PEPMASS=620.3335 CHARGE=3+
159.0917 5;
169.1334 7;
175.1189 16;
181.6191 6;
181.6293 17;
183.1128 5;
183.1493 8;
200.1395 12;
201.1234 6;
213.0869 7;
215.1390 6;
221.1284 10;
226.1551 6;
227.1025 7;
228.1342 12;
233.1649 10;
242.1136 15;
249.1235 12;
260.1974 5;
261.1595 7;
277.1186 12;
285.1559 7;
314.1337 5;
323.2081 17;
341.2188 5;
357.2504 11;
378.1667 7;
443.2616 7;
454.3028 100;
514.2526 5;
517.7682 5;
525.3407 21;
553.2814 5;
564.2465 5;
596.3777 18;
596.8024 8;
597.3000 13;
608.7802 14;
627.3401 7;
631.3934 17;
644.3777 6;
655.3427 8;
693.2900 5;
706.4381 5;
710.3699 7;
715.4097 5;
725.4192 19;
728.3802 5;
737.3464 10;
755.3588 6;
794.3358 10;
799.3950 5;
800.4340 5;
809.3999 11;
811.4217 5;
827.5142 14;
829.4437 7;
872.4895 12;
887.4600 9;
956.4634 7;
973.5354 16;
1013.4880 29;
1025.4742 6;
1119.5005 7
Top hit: GTTPESSLITFEAAPPKL [99%]
Modified residues: none | Mass error: +3.4 ppm | Cleavages seen: 9 of 17 | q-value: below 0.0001 | Source protein: Transmembrane protein 115 (Tmem115, G3H8B8) | Organism: Cricetulus griseus | Precursor neutral mass: 1857.979 Da | Order taken from the database: G1-T3, P4-I9, K17-L18
Interpreted peaks: {"y2": 260.1974, "y3": 357.2504, "y4": 454.3028, "y5": 525.3407, "y6": 596.3777, "y7": 725.4192, "y8": 872.4895, "y9": 973.5354, "y15 2+": 800.4340, "b3-H2O": 242.1136, "b8-H2O": 755.3588, "PES internal": 314.1337, "PPK internal": 323.2081, "TFE internal": 378.1667, "PESSL internal": 514.2526, "PESSLI internal": 627.3401}

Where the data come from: Derived from Cricetulus griseus. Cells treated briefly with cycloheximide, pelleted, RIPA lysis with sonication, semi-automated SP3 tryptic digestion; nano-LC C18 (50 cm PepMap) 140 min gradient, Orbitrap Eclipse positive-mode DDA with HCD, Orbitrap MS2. Protein digestion was performed with trypsin. Precursors were fragmented using HCD; instrument: Orbitrap Eclipse.